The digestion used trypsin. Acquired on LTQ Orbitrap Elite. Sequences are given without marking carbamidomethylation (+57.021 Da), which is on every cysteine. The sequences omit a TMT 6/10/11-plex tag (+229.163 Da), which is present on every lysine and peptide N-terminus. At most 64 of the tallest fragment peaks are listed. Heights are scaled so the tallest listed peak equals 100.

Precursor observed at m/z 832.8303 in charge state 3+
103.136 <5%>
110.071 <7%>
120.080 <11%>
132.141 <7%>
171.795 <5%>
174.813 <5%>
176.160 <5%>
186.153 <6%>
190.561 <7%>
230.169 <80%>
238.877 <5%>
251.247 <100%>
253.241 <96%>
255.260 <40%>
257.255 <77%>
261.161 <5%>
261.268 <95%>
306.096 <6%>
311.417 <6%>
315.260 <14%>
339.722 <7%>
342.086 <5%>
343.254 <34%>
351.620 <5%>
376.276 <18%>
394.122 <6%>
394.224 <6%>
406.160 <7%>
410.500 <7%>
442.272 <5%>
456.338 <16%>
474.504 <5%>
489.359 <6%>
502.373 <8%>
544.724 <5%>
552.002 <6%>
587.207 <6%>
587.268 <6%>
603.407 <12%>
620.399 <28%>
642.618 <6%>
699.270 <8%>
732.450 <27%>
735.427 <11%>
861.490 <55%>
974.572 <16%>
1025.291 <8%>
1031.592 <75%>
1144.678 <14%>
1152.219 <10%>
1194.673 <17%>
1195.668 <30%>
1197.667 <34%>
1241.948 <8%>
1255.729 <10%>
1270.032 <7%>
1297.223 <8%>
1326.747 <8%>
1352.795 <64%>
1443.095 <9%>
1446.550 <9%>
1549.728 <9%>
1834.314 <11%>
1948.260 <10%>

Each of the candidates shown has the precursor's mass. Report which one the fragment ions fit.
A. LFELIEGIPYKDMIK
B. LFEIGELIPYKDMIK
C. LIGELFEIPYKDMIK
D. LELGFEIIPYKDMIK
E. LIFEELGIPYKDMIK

Option E: LIFEELGIPYKDMIK. Count the b and y ions that match: 11 for A, 10 for B, 10 for C, 9 for D and 13 for E.

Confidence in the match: secure, 99%
Assignments: y1 (376.276), y2 (489.359), y3 (620.399), y4 (735.427), y7 (1352.795), b1 (343.254), b2 (456.338), b3 (603.407), b4 (732.450), b5 (861.490), b6 (974.572), b7 (1031.592), b8 (1144.678), a1 (315.260), internal-FEE (406.160), immonium F (120.080), intact tag (230.169)